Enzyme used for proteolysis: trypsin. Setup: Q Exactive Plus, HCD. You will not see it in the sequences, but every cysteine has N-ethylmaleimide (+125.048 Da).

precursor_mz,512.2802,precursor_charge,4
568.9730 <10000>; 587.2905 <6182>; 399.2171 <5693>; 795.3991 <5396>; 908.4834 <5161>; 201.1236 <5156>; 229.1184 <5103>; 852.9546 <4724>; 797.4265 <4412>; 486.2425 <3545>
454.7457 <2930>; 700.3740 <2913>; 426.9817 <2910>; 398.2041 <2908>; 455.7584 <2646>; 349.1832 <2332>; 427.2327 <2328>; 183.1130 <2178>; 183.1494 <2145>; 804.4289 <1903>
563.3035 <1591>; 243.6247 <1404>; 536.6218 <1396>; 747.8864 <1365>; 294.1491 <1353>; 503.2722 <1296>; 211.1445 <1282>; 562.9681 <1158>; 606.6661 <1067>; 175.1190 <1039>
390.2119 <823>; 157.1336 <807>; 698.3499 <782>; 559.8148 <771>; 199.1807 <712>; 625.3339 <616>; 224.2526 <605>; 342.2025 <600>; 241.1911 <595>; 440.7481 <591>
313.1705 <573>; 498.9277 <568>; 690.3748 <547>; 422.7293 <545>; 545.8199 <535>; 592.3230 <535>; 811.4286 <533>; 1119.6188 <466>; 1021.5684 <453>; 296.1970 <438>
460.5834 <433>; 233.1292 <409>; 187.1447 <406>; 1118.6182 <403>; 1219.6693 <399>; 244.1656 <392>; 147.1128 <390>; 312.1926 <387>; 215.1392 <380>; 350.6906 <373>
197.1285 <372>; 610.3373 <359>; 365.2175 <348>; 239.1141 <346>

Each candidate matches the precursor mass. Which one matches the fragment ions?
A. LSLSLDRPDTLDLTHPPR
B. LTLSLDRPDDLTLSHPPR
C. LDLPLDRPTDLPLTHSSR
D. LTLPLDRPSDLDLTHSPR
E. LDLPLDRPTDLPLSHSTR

C
Totals of matched b and y ions: 3 for A, 3 for B, 23 for C, 5 for D and 21 for E.

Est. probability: 99%
Interpreted peaks: 175.1190 [y1], 183.1494 [internal LP-28], 187.1447 [internal LT-28], 197.1285 [internal LT-18], 201.1236 [a2], 211.1445 [internal LP], 215.1392 [internal LT], 229.1184 [b2], 239.1141 [internal TH], 243.6247 [y4^2], 294.1491 [y5^2], 312.1926 [internal PLT], 342.2025 [b3], 349.1832 [y3], 350.6906 [y6^2], 390.2119 [y7-18^2], 399.2171 [y7^2], 426.9817 [y15^4], 427.2327 [y15^4 isotope], 455.7584 [y8^2], 460.5834 [y12^3], 486.2425 [y4], 498.9277 [y13^3], 536.6218 [y14^3], 568.9730 [y15^3], 587.2905 [y5], 606.6661 [y16^3], 690.3748 [y12^2], 700.3740 [y6], 747.8864 [y13^2], 797.4265 [y7], 804.4289 [y14^2], 852.9546 [y15^2], 1021.5684 [b9]